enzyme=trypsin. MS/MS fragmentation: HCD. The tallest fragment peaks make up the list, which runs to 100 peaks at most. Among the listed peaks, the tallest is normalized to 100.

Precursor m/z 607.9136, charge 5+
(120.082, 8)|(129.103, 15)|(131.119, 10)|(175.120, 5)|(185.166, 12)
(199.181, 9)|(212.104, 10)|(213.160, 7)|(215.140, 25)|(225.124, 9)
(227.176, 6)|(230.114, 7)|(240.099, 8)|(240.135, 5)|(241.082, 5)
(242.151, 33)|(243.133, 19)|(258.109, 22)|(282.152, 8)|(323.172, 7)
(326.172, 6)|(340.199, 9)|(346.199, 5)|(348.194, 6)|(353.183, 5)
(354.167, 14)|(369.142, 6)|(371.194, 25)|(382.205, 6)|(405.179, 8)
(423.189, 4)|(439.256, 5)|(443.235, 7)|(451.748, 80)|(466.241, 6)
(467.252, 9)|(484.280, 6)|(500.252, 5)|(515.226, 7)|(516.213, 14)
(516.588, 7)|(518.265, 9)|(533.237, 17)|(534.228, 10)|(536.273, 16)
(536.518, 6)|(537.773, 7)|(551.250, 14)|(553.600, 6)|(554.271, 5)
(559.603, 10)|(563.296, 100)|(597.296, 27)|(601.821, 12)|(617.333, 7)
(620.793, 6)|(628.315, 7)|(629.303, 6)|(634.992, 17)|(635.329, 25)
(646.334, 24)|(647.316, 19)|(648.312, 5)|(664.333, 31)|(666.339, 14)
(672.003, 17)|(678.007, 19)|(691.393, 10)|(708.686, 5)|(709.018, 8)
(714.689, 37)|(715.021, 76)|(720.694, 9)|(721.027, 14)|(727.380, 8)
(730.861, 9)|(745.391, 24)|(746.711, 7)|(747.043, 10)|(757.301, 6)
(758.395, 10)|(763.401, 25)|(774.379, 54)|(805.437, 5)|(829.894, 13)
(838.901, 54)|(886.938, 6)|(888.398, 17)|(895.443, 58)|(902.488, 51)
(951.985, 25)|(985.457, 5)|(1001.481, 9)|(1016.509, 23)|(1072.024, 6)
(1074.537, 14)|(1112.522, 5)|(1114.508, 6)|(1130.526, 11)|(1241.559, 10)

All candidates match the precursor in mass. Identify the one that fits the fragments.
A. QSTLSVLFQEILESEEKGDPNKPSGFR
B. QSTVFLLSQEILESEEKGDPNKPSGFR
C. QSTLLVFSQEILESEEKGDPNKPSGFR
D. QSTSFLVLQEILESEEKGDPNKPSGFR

Answer: D (QSTSFLVLQEILESEEKGDPNKPSGFR).

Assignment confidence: very strong
Assignments: 120.082: imm. F, 175.120: y1, 185.166: int(LV-CO), 199.181: int(IL-CO), 212.104: int(PN), 213.160: int(LV), 215.140: int(EI-CO), 225.124: int(EI-H2O), 227.176: int(IL), 230.114: int(QE-CO), 240.099: int(QE-H2O), 242.151: int(LQ), 243.133: int(EI), 258.109: int(QE), 282.152: y5^2, 340.199: int(PNK), 346.199: y6^2, 348.194: int(SFL), 353.183: int(LQE-H2O), 371.194: int(LQE), 423.189: int(STSF), 443.235: y8-NH3^2, 451.748: y8^2, 466.241: y4, 484.280: int(LQEI), 500.252: y9-H2O^2, 516.588: y14^3, 533.237: b5-H2O, 537.773: y10^2, 551.250: b5, 559.603: y15^3, 563.296: y5, 597.296: y16^3, 601.821: y11^2, 634.992: y17^3, 635.329: y17^3 iso1, 664.333: b6, 666.339: y12^2, 678.007: y18^3, 691.393: y6, 720.694: y19^3, 721.027: y19^3 iso1, 730.861: y13^2, 745.391: b7-H2O, 758.395: y20^3, 763.401: b7, 774.379: y14^2, 805.437: y7, 829.894: y15-H2O^2, 838.901: y15^2, 886.938: y16-NH3^2, 895.443: y16^2, 902.488: y8, 951.985: y17^2, 1016.509: y18^2, 1072.024: y19-NH3^2, 1074.537: y10